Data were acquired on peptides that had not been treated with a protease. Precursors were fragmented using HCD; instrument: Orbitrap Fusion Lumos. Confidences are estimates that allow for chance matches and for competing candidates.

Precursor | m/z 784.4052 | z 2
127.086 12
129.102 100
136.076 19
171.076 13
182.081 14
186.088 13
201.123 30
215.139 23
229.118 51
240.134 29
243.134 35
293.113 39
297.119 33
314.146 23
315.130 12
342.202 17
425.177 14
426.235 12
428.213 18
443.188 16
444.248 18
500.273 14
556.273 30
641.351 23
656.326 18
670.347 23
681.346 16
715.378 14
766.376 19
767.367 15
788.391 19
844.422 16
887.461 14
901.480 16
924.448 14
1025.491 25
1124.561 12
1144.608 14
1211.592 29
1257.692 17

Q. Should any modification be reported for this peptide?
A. No, none.

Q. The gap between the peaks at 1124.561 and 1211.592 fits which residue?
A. The interval measures 87.031 and matches serine (S), residue mass 87.032.

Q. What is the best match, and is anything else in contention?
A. VEKSVTGWKEIEY (secure)

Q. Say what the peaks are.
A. 182.08 y(1) +Y; 681.35 y(5); 924.45 y(7) +GW; 1025.49 y(8) +T; 1124.56 y(9) +V; 1211.59 y(10) +S; 670.35 y(11)^2 +K; 229.12 b(2) +VE; 444.25 b(4) +KS; 887.46 b(8); 1144.61 b(10) +KE; 1257.69 b(11) +I; 293.11 y(2)-18; 426.24 b(4)-18; 201.12 a(2); 500.27 KEIE internal; 136.08 Imm-Y

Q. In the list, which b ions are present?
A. b2, b4, b8, b10 and b11.

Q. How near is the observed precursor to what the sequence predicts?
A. The theoretical m/z is 784.4038, which gives an error of +1.8 ppm.